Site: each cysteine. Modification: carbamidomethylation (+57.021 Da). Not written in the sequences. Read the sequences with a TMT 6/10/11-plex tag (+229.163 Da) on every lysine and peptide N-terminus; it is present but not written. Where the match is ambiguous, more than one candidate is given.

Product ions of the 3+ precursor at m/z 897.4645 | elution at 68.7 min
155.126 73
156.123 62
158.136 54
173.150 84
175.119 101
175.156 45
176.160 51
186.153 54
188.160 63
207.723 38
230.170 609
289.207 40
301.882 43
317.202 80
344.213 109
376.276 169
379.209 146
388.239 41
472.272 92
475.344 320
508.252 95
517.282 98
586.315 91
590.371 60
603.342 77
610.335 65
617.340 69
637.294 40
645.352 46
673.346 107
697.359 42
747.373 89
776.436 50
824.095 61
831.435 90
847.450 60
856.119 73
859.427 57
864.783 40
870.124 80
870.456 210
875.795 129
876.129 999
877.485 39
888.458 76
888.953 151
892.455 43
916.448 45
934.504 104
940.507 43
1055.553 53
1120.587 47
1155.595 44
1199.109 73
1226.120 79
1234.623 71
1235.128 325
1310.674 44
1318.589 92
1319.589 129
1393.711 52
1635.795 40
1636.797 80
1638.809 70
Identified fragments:
- y1, 175.119
- cleaved tag, 230.170
- a1, 289.207
- b1, 317.202
- y3, 379.209
- b2, 388.239
- y4, 508.252
- b3, 517.282
- b7²⁺, 617.340
- y5, 637.294
- b5, 747.373
- precursor-CH4SO³⁺, 876.129
- y9, 1310.674
- y10-CH4SO, 1393.711
Putative peptide: SAETEKEM[+15.9949]ANMKEEFGR
Estimated confidence: 0.85
Not ruled out: none in contention
Modified residues: oxidation on M8
Source protein: Myosin-6 (Myh6, Q02566)
Protein positions: 844-860
Organism: Mus musculus
Measured neutral mass: 2689.372 Da
Looks chimeric with: NQNSWGTGEDVK, 2+, precursor 896.97. Ions: y1 376.276, b2 472.272, y2 475.344, b3 586.315, y3 590.371, b4 673.346, y5 776.436, b5 859.427, y6 877.485, b6 916.448, y7 934.504, y8 1120.587, b10 1318.589

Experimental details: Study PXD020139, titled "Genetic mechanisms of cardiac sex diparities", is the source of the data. The origin of the sample is Mus musculus. Digested with trypsin. Acquired on Q Exactive HF with HCD.